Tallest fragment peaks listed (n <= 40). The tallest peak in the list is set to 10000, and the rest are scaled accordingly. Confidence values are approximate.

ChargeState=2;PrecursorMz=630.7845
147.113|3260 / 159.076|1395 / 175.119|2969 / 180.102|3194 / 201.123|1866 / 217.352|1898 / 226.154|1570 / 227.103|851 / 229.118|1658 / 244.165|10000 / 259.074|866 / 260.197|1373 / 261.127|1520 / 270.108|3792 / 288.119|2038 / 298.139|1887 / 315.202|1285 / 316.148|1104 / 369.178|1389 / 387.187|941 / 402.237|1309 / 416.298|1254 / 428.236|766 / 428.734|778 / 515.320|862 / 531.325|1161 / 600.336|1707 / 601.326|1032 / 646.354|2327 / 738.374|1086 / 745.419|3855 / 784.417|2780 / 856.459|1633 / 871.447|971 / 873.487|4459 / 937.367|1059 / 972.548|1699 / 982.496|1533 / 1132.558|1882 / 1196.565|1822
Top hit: [-17.0265]-QM[+15.9949]SIHM[+15.9949]EELK
Probability correct: 90%
PTMs: cyclisation to pyroglutamate on the N-terminus, oxidation on M2 and oxidation on M6
Molecular formula: C52H85N13O19S2
Theoretical neutral mass: 1259.5526 Da
Mass error: +1.5 ppm
Explained intensity: 10%
Bond coverage: 3 of 9
Protein: Golgin subfamily B member 1 (GOLGB1, Q14789)
Position in protein: 2242-2251
Order not fixed by the main ion series: Q1-M2, S3-E8
Ion assignments:
| m/z | ion |
|---|---|
| 147.113 | y1 |
| 260.197 | y2 |
| 259.074 | b2 |
| 738.374 | y6-CH4SO |
| 937.367 | b8-CH4SO |

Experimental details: The sample comes from Homo sapiens. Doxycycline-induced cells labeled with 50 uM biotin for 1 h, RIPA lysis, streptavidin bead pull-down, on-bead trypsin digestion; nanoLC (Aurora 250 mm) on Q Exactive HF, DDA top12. Sample details: material: cells; extract: streptavidin pull-down of biotinylated proteins. The protease here was trypsin. Analysis was carried out on Q Exactive HF. The software merged each recognised isotope cluster into one peak at charge 1.